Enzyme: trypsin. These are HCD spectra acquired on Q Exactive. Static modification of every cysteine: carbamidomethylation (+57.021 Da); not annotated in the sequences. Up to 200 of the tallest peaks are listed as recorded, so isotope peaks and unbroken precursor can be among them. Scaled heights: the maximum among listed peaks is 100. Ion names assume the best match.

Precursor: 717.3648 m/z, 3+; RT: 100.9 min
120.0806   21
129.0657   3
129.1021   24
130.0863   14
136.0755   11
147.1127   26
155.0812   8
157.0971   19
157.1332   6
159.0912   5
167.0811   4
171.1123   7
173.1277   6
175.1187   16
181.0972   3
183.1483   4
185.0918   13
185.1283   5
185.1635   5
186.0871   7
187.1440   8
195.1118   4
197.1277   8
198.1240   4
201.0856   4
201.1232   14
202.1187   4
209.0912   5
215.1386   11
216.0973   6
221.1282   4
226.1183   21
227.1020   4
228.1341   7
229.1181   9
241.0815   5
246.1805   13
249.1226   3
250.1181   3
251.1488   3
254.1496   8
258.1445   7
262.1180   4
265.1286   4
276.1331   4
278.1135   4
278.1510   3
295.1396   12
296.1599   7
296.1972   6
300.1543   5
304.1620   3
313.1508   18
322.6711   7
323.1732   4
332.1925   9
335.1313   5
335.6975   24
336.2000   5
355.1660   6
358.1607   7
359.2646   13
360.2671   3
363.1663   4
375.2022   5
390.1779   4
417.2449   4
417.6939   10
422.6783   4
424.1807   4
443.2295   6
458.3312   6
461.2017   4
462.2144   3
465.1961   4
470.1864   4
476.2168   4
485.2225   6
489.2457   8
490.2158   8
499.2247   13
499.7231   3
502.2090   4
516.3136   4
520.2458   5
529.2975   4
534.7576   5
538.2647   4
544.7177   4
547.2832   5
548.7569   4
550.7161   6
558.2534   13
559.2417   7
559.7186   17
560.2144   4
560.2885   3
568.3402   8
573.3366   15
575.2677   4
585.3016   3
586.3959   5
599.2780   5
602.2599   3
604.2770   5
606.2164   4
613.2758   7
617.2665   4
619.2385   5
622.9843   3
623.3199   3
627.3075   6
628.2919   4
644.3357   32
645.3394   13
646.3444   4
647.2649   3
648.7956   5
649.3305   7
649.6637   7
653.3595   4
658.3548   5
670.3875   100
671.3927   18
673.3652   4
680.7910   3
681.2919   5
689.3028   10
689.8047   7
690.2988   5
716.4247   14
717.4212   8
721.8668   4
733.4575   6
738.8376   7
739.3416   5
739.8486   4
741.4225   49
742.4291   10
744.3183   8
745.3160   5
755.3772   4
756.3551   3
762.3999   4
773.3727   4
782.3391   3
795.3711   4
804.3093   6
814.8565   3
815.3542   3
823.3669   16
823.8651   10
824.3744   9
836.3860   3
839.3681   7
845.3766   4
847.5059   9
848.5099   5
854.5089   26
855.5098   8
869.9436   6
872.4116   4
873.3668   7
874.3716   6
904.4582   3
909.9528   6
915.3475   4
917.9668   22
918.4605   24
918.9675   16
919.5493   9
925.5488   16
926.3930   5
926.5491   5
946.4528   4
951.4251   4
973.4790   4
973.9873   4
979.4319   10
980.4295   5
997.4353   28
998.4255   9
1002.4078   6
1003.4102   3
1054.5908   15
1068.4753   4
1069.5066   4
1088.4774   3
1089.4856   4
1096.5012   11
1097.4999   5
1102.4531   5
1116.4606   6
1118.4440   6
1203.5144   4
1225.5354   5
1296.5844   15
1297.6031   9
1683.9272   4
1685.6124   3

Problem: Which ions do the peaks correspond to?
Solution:
* 175.12 = y1
* 304.16 = y2
* 417.24 = y3
* 516.31 = y4
* 573.34 = y5
* 670.39 = y6
* 335.70 = y6 2+
* 741.42 = y7
* 854.51 = y8
* 925.55 = y9
* 1054.59 = y10
* 155.08 = b2
* 254.15 = b3
* 520.25 = b5
* 839.37 = b8
* 926.39 = b9
* 997.44 = b10
* 499.22 = b10 2+
* 1096.50 = b11
* 548.76 = b11 2+
* 1225.54 = b12
* 613.28 = b12 2+
* 1296.58 = b13
* 648.80 = b13 2+
* 653.36 = y6-NH3
* 617.27 = b6-H2O
* 979.43 = b10-H2O
* 490.22 = b10-H2O 2+
* 604.28 = b12-H2O 2+
* 226.12 = internal APG
* 258.14 = internal SAV
* 300.15 = internal AVE
* 363.17 = internal GFSA
* 120.08 = immonium F
* 336.20 = y6 2+ M+1
* 499.72 = b10 2+ M+1
* 671.39 = y6 M+1
* 742.43 = y7 M+1
* 855.51 = y8 M+1
* 926.55 = y9 M+1
* 980.43 = b10-H2O M+1
* 1097.50 = b11 M+1

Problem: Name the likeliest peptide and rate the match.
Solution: GPVEHDGFSAVEAIAPGVIER (prob. 0.99)

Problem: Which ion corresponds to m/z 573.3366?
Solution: Peak at m/z 573.3366, assigned y5: the last 5 residues (GVIER), charge 1+.